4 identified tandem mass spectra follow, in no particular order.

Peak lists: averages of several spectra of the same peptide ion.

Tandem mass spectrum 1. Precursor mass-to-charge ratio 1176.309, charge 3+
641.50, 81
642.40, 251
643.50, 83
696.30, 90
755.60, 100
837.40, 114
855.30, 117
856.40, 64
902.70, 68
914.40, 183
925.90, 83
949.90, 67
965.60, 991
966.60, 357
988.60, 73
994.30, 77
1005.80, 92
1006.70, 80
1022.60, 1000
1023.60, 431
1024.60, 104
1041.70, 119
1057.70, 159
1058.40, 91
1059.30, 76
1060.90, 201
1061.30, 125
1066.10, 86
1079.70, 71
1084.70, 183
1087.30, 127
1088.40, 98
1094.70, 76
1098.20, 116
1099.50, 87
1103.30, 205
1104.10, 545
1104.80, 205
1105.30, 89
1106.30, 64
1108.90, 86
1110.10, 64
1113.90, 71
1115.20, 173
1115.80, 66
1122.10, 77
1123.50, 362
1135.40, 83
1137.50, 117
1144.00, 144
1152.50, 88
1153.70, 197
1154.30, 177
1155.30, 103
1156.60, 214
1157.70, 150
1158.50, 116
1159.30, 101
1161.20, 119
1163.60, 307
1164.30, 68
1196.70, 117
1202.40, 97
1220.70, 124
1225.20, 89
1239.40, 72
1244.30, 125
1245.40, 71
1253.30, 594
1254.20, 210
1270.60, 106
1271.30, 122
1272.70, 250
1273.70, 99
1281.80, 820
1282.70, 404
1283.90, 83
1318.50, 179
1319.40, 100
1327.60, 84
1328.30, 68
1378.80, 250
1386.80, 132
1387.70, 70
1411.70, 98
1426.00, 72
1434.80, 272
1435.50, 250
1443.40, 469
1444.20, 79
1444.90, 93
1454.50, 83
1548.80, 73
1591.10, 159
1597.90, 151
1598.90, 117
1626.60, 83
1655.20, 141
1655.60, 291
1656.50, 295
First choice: YIAPTILTDVDPNSKVMQEEIFGPILPIVSVK [98%]
Modifications: none
Explained peaks:
y6: 642.40
y7: 755.60
y9: 965.60
y10: 1022.60
y13: 1411.70
y17++: 949.90
y19++: 1057.70
y21++: 1163.60
y22++: 1220.70
y24++: 1327.60
y31+++: 1122.10
b9: 988.60
b18++: 994.30
b19++: 1058.40
b20++: 1123.50
b22++: 1253.30
b23++: 1281.80
b25++: 1386.80
b26++: 1443.40
b29++: 1597.90
y6 M+1: 643.50
y9 M+1: 966.60
y10 M+1: 1023.60

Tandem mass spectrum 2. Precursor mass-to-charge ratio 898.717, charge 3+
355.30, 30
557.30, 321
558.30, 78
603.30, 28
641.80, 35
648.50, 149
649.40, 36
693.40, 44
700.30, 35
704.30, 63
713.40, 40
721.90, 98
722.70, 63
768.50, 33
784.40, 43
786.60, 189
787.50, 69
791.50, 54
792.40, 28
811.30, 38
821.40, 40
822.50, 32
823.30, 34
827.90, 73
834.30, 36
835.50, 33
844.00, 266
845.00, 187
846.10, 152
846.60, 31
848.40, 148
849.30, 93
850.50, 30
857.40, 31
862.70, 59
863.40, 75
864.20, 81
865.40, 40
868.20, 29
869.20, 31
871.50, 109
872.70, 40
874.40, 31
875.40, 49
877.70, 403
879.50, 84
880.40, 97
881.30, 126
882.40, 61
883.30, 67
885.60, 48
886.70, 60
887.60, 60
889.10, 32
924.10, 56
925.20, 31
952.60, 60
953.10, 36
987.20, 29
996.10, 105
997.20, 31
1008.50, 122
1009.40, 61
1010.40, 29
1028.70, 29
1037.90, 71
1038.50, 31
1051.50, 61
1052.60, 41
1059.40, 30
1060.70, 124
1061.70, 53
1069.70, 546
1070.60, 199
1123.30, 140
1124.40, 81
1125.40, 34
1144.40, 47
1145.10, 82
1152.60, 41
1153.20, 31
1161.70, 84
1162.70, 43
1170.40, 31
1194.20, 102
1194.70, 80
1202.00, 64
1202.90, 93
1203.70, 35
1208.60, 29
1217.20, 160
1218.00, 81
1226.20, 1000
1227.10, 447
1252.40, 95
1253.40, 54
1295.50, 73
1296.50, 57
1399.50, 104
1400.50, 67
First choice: YKDSAQKDDMIFEDC[Carbamidomethyl]GSM[Oxidation]PSEPK [99%]
Modifications: carbamidomethylation on C15 and oxidation on M18
Explained peaks:
y5: 557.30
y6: 704.30
y8: 848.40
y9: 1008.50
y10: 1123.30
y11: 1252.40
y12: 1399.50
y12++: 700.30
y21++: 1202.00
b6: 693.40
b7: 821.40
b9: 1051.50
b11: 1295.50
b11++: 648.50
b12++: 721.90
b13++: 786.60
b14++: 844.00
b17++: 996.10
b18++: 1069.70
b20++: 1161.70
b21++: 1226.20
b18-H2O++: 1060.70
b21-H2O++: 1217.20
y5 M+1: 558.30
y8 M+1: 849.30
y9 M+1: 1009.40
b9 M+1: 1052.60
y10 M+1: 1124.40
y11 M+1: 1253.40
b11 M+1: 1296.50
y12 M+1: 1400.50

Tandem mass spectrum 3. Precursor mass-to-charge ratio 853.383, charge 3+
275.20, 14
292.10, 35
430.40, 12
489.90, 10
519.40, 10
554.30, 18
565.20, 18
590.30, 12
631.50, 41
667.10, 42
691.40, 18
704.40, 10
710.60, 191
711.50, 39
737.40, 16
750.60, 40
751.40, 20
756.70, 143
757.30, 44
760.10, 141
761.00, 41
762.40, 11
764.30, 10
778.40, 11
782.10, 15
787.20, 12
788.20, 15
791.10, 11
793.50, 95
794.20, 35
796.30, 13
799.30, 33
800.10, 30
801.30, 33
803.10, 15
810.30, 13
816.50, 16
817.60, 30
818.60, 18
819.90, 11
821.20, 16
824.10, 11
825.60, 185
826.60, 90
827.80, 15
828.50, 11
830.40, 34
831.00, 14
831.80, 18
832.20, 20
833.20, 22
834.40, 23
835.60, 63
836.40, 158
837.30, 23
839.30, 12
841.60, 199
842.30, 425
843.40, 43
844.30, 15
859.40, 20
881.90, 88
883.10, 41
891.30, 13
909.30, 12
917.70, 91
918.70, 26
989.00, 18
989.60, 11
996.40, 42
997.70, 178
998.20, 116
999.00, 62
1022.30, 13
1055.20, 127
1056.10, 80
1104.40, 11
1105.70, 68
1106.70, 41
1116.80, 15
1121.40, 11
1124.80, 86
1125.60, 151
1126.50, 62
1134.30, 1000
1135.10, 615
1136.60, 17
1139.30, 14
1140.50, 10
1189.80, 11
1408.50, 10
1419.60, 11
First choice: YQGTDC[Carbamidomethyl]ALMVSAHQHPATAC[Carbamidomethyl]SPR [99%]
Modifications: carbamidomethylation on C6 and carbamidomethylation on C20
Explained peaks:
y8: 859.40
y9: 996.40
y11++: 631.50
y12++: 667.10
y13++: 710.60
y14++: 760.10
y15++: 825.60
y16++: 881.90
y17++: 917.70
y18++: 997.70
y19++: 1055.20
y20++: 1105.70
y21++: 1134.30
y21+++: 756.70
y22+++: 799.30
b2: 292.10
b15-H2O++: 841.60
y8-NH3 or b15-NH3++: 842.30
y10 or y21-H2O++: 1124.80

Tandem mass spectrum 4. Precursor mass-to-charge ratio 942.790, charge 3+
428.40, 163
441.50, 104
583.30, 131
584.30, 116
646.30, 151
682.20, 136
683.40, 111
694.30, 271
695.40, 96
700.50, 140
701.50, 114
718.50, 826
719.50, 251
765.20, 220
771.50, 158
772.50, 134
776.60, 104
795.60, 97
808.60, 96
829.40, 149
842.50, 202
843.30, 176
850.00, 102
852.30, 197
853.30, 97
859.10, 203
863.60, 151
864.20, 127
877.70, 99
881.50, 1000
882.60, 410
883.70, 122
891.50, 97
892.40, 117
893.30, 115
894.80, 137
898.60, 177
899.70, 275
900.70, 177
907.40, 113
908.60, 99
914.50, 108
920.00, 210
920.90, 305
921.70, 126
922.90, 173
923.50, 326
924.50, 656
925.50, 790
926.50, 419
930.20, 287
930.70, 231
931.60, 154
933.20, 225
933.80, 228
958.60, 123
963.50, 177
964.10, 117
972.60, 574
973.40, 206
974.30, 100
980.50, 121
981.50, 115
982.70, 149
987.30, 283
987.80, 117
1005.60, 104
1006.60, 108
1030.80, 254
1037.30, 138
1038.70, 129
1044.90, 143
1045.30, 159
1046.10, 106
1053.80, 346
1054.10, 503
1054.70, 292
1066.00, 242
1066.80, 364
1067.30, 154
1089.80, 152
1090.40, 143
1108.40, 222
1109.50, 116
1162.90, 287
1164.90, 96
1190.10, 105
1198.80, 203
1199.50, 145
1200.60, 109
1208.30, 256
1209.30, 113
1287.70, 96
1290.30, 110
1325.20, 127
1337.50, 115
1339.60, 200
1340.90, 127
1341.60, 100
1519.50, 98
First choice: YFTGNLASGGAAGATSLC[Carbamidomethyl]FVYPLDFAR [99%]
Modifications: carbamidomethylation on C18
Explained peaks:
y6: 718.50
y7: 881.50
y8: 980.50
y10: 1287.70
y15++: 859.10
y17++: 930.20
y18++: 958.60
y19++: 987.30
y20++: 1030.80
y21++: 1066.00
y24++: 1208.30
b5: 583.30
b15: 1339.60
y8-NH3: 963.50
y6 M+1: 719.50
y7 M+1: 882.60

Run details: Species of origin: Rattus norvegicus. Ion dissociation was performed by CID. Fragment m/z values are accurate only to about 0.5.